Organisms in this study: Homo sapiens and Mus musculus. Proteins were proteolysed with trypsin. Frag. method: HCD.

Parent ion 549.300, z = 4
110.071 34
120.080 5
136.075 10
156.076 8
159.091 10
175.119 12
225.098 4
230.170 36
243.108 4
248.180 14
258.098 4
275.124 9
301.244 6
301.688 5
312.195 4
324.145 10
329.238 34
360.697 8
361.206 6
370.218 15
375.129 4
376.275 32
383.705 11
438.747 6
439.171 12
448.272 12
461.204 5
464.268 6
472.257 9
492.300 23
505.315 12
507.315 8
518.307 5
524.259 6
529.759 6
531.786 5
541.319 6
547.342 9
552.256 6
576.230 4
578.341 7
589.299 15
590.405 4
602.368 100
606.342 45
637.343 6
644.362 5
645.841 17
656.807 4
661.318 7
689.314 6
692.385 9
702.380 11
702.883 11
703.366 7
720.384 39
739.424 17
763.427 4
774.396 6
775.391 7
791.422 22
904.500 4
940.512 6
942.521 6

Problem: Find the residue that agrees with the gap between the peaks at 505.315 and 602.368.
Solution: The residue matching the gap of 97.053 is proline (P), residue mass 97.053.

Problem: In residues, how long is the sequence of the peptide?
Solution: Residues: 14.

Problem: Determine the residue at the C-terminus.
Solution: Lysine (K).

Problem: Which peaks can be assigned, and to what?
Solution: y1 +K[+229.1629] (376.275), y2 +E (505.315), y3 +P (602.368), y3 2+ (301.688), y4 +H (739.424), y4 2+ (370.218), y5 2+ +H (438.747), y6 2+ +W (531.786), y7 2+ +D (589.299), y8 2+ +I (645.841), y9 2+ +L (702.380), b1 +[+229.1629]-V (329.238), b2 +Y (492.300), b3 +N (606.342), b4 +N (720.384), b5 +A (791.422), b6 +L (904.500), b5-NH3 (774.396), a1 (301.244), a4 (692.385), a5 (763.427), int HH (275.124), int WH (324.145), int DWH (439.171), int WHH (461.204), int IDWH (552.256), int DWHH (576.230), imm H (110.071), imm Y (136.075), imm W (159.091), whole tag (230.170), y9 2+ isotope (702.883)

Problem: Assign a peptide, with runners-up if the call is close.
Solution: [+229.1629]-VYNNALIDWHHPEK[+229.1629], probability 0.99